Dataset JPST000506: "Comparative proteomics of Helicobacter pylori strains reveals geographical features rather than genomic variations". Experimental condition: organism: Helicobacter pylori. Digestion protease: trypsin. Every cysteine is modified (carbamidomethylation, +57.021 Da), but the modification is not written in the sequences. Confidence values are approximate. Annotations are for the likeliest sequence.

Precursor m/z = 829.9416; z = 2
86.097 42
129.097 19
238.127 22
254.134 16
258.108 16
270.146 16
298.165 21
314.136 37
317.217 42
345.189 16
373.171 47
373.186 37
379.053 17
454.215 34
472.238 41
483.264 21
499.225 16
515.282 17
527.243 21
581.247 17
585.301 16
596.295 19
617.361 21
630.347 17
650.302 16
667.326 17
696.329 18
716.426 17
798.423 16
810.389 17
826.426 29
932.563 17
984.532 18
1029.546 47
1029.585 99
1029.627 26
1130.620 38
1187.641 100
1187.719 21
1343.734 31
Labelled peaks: y11 at 1130.62, y12 +G at 1187.64, b4 at 373.17, b5 +V at 472.24, y8-H2O at 826.43, Imm-L/I at 86.10
Proposed peptides:
#1 VGESVGSAKGIDDVIGR - low